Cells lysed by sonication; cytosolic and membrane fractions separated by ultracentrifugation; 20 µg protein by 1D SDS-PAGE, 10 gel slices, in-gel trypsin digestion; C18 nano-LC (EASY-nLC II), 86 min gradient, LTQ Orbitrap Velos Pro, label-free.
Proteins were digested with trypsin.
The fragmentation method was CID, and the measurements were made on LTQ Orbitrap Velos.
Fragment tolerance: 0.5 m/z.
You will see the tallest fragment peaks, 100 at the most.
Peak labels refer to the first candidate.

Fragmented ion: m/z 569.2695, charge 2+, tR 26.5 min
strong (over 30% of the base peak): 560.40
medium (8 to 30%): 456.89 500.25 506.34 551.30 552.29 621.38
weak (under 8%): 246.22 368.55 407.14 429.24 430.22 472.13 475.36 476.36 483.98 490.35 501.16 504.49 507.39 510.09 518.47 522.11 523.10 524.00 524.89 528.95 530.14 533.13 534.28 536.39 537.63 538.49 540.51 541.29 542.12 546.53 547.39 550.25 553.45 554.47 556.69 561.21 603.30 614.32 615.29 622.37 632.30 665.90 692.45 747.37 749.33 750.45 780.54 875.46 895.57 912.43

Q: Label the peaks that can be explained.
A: {"560.40": "parent-H2O^2", "621.38": "y(5)", "506.34": "y(4)", "456.89": "y(8)^2", "500.25": "b(5)-NH3", "429.24": "b(4)-NH3", "615.29": "b(6)-NH3", "507.39": "y(4) isotope", "749.33": "y(7)", "614.32": "b(6)-H2O", "622.37": "y(5) isotope", "501.16": "b(5)-NH3 isotope", "430.22": "b(4)-NH3 isotope", "750.45": "y(7) isotope"}

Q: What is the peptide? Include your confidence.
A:
  QPYGADPYAR, firm, 99%

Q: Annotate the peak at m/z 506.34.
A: Peak m/z 506.34 -> y(4): the last 4 residues (PYAR), charge 1+.